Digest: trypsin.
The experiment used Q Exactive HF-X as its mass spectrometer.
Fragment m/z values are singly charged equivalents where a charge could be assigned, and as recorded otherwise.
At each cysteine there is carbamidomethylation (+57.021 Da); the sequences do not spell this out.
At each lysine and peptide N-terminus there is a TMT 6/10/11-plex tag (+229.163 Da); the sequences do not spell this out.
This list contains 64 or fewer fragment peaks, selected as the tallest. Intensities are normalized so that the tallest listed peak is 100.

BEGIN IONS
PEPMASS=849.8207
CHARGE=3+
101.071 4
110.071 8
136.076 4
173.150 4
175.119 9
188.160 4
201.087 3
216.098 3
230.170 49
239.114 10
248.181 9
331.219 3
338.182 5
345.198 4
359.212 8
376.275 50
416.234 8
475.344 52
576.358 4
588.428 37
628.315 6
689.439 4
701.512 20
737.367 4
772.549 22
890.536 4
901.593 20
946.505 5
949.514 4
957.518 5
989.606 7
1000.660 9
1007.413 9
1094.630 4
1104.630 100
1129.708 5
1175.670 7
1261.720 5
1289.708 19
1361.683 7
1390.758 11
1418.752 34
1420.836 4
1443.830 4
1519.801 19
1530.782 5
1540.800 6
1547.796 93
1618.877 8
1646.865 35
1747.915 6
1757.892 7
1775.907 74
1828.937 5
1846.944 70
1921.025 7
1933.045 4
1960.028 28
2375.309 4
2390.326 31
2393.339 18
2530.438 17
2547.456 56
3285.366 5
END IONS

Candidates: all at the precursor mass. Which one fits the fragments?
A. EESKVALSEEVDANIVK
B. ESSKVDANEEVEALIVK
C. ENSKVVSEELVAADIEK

B, peptide ESSKVDANEEVEALIVK. b and y ions that find a matching peak: 5 for A, 21 for B and 2 for C.

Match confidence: 0.99
Assignments: b6 at 1104.630, b10 at 1547.796, b12 at 1775.907, b13 at 1846.944, p at 2547.456, y2 at 475.344, y1 at 376.275, intact tag at 230.170, y3 at 588.428, b11 at 1646.865, b9 at 1418.752, b14 at 1960.028, y5 at 772.549, y6 at 901.593, y4 at 701.512, b8 at 1289.708, a10 at 1519.801, a9 at 1390.758, y7 at 1000.660, b1 at 359.212, a11 at 1618.877, b5 at 989.606, b7 at 1175.670, b12-18 at 1757.892, a12 at 1747.915, a8 at 1261.720, b13-18 at 1828.937, b10-17 at 1530.782, y8 at 1129.708, y11 at 1443.830, b4 at 890.536, a1 at 331.219, internal-EA at 201.087